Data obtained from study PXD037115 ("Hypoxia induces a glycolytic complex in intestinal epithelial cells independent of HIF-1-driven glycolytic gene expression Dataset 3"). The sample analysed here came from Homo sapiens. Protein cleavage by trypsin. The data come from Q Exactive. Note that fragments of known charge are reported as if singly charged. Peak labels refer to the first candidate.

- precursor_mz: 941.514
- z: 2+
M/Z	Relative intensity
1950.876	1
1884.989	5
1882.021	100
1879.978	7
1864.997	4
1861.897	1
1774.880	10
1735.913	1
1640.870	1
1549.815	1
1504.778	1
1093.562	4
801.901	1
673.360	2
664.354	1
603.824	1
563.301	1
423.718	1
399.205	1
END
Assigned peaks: 563.30 is y5 | 603.82 is b12 2+ | 664.35 is b7 | 1093.56 is b11 | 1504.78 is b15-NH3 | 1735.91 is b17 | 1882.02 is p
Rank 1: KNGGLGHMNIALLSDLTK 90%
Modified residues: none; Calculated monoisotopic mass: 1881.0142 Da; Intensity explained: 76%; Backbone bonds with an ion: 5 of 17; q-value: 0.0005; Source protein: Thioredoxin-dependent peroxide reductase, mitochondrial (PRDX3, P30048); Organism: Homo sapiens; Precursor neutral mass: 1881.013 Da; Stretches of unproven order: K1-H7, M8-A11, S14-T17